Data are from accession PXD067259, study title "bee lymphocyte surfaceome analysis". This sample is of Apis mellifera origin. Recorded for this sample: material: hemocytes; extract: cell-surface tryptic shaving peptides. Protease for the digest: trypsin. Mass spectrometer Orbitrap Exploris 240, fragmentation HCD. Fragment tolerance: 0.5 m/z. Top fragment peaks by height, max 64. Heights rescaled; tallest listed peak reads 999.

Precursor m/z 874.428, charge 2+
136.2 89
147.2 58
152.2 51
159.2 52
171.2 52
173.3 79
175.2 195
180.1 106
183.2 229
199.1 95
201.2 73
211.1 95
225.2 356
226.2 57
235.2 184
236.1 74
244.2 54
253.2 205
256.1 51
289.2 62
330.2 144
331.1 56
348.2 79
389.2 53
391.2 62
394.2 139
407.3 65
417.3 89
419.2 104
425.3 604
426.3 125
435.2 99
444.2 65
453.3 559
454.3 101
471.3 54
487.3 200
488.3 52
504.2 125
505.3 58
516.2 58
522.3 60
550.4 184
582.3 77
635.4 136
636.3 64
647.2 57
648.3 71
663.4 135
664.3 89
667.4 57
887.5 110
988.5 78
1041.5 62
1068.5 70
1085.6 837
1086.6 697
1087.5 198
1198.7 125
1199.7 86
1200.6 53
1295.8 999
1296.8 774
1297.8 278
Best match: SLDHPIPTGYYPTMR
Confidence in the match: 0.99
Mods: none; Theoretical neutral mass: 1746.8399 Da; Explained intensity: 67%; Backbone bonds with an ion: 10 of 14; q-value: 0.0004; Protein's organism: Apis mellifera
Assignments: {"y1": 175.2, "y3": 407.3, "y4": 504.2, "y5": 667.4, "y7": 887.5, "y7++": 444.2, "y8": 988.5, "y9": 1085.6, "y10": 1198.7, "y11": 1295.8, "b2": 201.2, "b4": 453.3, "b5": 550.4, "b6": 663.4, "y2-NH3": 289.2, "y3-H2O": 389.2, "y4-NH3": 487.3, "y9-NH3": 1068.5, "b2-H2O": 183.2, "a2": 173.3, "a4": 425.3, "a5": 522.3, "a6": 635.4, "b4-H2O or y7-H2O++": 435.2, "Imm-Y": 136.2, "b4 isotope": 454.3, "y4-NH3 isotope": 488.3, "y9 isotope": 1086.6, "y10 isotope": 1199.7, "y11 isotope": 1296.8}